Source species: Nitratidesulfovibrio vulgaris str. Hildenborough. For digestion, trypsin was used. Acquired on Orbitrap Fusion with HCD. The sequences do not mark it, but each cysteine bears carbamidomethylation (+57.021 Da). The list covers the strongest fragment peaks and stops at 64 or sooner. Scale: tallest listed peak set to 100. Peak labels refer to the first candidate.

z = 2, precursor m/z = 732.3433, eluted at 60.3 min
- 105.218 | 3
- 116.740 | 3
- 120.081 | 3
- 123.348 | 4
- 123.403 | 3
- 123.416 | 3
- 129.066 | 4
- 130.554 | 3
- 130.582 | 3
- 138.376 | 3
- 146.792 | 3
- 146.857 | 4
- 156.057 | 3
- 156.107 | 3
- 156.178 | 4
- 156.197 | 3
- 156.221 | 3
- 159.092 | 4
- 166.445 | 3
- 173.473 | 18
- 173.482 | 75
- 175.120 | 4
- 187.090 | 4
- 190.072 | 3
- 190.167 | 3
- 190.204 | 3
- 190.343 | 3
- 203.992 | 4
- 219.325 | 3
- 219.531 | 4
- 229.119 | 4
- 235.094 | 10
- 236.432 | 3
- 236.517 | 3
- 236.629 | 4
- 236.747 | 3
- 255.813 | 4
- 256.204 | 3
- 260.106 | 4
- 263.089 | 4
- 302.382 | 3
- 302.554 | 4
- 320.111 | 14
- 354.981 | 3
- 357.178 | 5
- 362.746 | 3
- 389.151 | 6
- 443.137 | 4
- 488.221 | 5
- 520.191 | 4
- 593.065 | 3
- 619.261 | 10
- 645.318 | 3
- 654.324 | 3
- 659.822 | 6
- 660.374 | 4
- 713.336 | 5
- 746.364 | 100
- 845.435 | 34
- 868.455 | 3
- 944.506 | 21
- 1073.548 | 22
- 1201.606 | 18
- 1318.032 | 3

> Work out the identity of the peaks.
* 175.120 = y1
* 746.364 = y7
* 845.435 = y8
* 944.506 = y9
* 1073.548 = y10
* 1201.606 = y12
* 263.089 = b2
* 320.111 = b3
* 520.191 = b5
* 619.261 = b6
* 235.094 = a2
* 129.066 = int(GA)
* 229.119 = int(EV)
* 260.106 = int(MGA)
* 357.178 = int(GAEV)
* 389.151 = int(MGAE)

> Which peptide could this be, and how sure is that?
MMGAEVVPAMSGQR, 99%

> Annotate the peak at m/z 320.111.
The peak at m/z 320.111 comes from b3, that is, the first 3 residues (MMG), charge 1+.